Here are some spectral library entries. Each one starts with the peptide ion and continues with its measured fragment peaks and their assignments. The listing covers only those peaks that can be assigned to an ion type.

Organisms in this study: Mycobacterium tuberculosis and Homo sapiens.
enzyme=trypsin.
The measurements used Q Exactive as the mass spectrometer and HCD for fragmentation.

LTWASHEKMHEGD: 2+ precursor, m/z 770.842
110.071 <293> = Imm-H
134.044 <113> = y(1)+
159.091 <999> = Imm-W
187.143 <91> = a(2)+
215.137 <91> = b(2)+
225.098 <102> = int. SH
267.106 <93> = int. HE
457.167 <132> = y(4)+
714.306 <79> = y(12)++
716.297 <106> = y(6)+
761.839 <90> = parent-H2O++
845.331 <112> = y(7)+
982.387 <109> = y(8)+
1069.429 <148> = y(9)+
1140.473 <127> = y(10)+
How sure: very high

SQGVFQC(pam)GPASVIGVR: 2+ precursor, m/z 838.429
120.080 <783> = Imm-F
175.118 <456> = y(1)+
187.107 <228> = int. SV
216.097 <890> = b(2)+
273.118 <768> = b(3)+
276.133 <143> = int. FQ
331.209 <191> = y(3)+
798.477 <269> = y(8)+
855.500 <828> = y(9)+
1029.547 <999> = y(10)+
1157.603 <694> = y(11)+
1304.668 <551> = y(12)+
1305.667 <582> = y(12)+ iso1
How sure: high

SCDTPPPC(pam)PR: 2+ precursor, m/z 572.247
163.054 <141> = a(2)+
217.081 <209> = int. DT
272.170 <133> = y(2)+
320.665 <733> = y(5)++
369.190 <465> = y(6)++
446.219 <132> = y(3)+
543.266 <248> = y(4)+
640.320 <999> = y(5)+
737.373 <957> = y(6)+
How sure: high